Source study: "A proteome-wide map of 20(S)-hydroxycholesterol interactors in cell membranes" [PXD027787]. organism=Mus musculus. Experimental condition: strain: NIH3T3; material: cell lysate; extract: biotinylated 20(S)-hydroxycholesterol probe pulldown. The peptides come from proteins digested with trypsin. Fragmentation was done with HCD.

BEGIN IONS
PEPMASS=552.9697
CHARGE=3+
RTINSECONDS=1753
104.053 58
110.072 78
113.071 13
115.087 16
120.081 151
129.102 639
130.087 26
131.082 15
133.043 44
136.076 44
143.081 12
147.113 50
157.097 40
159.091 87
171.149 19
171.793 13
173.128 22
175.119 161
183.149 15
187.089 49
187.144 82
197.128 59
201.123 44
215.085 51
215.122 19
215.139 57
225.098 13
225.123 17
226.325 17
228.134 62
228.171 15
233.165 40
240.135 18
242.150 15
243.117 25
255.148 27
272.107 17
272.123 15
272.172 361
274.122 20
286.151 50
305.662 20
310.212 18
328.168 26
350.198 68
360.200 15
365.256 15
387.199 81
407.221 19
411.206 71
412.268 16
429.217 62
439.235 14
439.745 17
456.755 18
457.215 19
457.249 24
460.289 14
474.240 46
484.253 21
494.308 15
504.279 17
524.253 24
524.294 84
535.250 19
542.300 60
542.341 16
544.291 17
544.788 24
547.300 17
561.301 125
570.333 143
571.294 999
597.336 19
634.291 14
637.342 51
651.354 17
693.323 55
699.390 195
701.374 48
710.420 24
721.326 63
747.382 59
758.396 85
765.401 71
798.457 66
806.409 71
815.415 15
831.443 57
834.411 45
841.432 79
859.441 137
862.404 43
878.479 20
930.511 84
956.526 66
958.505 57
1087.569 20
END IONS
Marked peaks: 104.053 is M immonium, 175.119 is y1, 197.128 is b2-CH4SO, 243.117 is b2-H2O, 286.151 is y5++, 310.212 is b3-CH4SO, 328.168 is internal-T(-18.01)IM, 350.198 is y6++, 360.200 is y3, 439.235 is b4-H2O, 457.215 is y4-NH3, 457.249 is b4, 474.240 is y4, 544.291 is y10++, 570.333 is b5, 571.294 is y5, 699.390 is y6, 701.374 is b6, 758.396 is b7, 798.457 is y7, 831.443 is a8, 841.432 is b8-H2O, 859.441 is b8, 930.511 is a9, 956.526 is y9, 958.505 is b9, 1087.569 is y10
Possible peptides:
#1 M(+15.99)LIT(-18.01)IMGTVKPNANR - 40%
Measured neutral mass: 1655.887 Da